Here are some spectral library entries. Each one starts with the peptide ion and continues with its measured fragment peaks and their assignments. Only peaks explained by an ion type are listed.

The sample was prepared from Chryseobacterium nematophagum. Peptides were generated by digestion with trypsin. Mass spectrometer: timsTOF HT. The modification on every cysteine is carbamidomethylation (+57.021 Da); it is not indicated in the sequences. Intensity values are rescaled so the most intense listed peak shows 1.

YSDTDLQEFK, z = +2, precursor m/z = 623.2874
{223.108, 0.04} a2
{294.182, 0.08} y2
{348.121, 0.06} b3-18
{366.136, 0.04} b3
{405.215, 0.10} y3-18
{419.138, 0.04} int(SDTD)
{423.226, 0.06} y3
{439.186, 0.03} a4
{445.193, 0.03} int(DTDL)
{467.174, 0.03} b4
{532.754, 0.06} y9-18^2
{533.271, 0.06} y4-18
{551.282, 0.17} y4
{564.198, 0.07} b5-18
{582.200, 0.05} b5
{614.284, 0.06} p-18^2
{664.367, 0.29} y5
{677.284, 0.04} b6-18
{695.285, 0.06} b6
{779.394, 0.40} y6
{880.445, 0.39} y7
{977.455, 0.12} y8-18
{995.472, 0.97} y8
{1064.489, 0.13} y9-18
{1082.504, 1.00} y9
{1245.559, 0.19} p
Probability correct: 99%

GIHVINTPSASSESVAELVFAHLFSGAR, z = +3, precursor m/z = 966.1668
{308.171, 0.06} b3
{390.213, 0.02} y4
{394.212, 0.02} y7^2
{407.240, 0.08} b4
{520.321, 0.05} b5
{537.282, 0.03} y5
{634.372, 0.03} b6
{650.356, 0.02} y6
{681.842, 0.02} b14-18^2
{731.375, 0.02} b15-18^2
{735.418, 0.04} b7
{787.425, 0.04} y7
{858.458, 0.05} y8
{1005.524, 0.07} y9
{1104.585, 0.04} y10
{1180.596, 0.01} b23^2
{1189.094, 0.04} y23^2
{1217.678, 0.02} y11
{1346.713, 0.03} y12
{1362.653, 0.01} b14-18
{1380.677, 0.02} b14
{1417.756, 0.04} y13
{1479.741, 0.02} b15
{1661.823, 0.02} b17-18
{1679.825, 0.03} b17
{1774.914, 0.02} b18-18
{1819.923, 0.02} y17
{1891.988, 0.03} b19
{2162.095, 0.16} y21
{2263.136, 0.08} y22
{2472.279, 0.01} y24-18
{2490.260, 0.19} y24
{2507.319, 0.01} b24
{2709.373, 0.02} y26-17
{2726.386, 0.09} y26
{2896.507, 1.00} p
Probability correct: 99%

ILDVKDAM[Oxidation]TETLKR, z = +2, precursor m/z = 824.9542
{342.203, 0.01} b3
{413.275, 0.04} a4
{441.270, 0.02} b4
{604.818, 0.02} y10^2
{654.350, 0.07} y11^2
{684.386, 0.01} b6
{755.421, 0.03} b7
{759.412, 0.02} y13-18^2
{815.945, 0.01} p-18^2
{965.509, 0.04} y8
{1016.538, 0.02} y9-64
{1080.526, 0.06} y9
{1422.725, 0.07} y12
{1535.828, 0.03} y13
{1648.895, 1.00} p
Probability correct: 99%